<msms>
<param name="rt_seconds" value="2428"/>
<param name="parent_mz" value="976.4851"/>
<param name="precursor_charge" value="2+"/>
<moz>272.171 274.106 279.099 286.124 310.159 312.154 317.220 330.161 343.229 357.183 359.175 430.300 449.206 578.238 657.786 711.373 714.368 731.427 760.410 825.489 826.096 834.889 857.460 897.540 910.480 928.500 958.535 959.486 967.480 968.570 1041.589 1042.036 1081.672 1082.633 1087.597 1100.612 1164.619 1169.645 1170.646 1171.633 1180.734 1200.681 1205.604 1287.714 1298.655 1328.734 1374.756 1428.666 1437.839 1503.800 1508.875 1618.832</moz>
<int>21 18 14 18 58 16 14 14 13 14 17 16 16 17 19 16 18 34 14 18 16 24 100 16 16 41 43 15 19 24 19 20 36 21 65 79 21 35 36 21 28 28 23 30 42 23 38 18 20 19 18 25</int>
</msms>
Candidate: SFVDESSIEQVTAELLGK - 0.90
Chemical formula: C85H138N20O32 | Monoisotopic mass: 1950.9786 Da | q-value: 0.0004 | Organism: Myxococcus xanthus | Stretches of unproven order: S1-V3, E9-V11, T12-E14, L16-K18
Labelled peaks:
- y3, 317.220
- y4, 430.300
- b4, 449.206
- b5, 578.238
- y7, 731.427
- precursor-18(2+), 967.480
- y10, 1087.597
- y11, 1200.681
- y12, 1287.714
- y13, 1374.756
- y14, 1503.800
- y15, 1618.832

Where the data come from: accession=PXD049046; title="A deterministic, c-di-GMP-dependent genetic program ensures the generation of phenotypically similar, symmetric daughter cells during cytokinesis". Species of origin: Myxococcus xanthus. The study asks how the diguanylate cyclase DmxA is recruited to the cell division site in Myxococcus xanthus and how its cytokinesis-timed c-di-GMP burst yields phenotypically similar daughter cells. Proximity labelling with miniTurbo-tagged baits (DmxA, FtsK) versus an sfGFP-miniTurbo control was used in cephalexin-treated cells to find divisome partners. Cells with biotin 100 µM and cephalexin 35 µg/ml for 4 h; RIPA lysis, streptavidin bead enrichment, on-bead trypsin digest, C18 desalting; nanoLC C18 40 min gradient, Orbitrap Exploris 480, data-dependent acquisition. Experimental condition: material: cells; treatment: biotin 100 µM and cephalexin 35 µg/ml; time: 4 h; medium: 1% CTT liquid medium; extract: streptavidin enrichment of biotinylated proteins, on-bead tryptic digest. The digest was prepared with trypsin. Which instrument and fragmentation? Orbitrap Exploris 480 and HCD.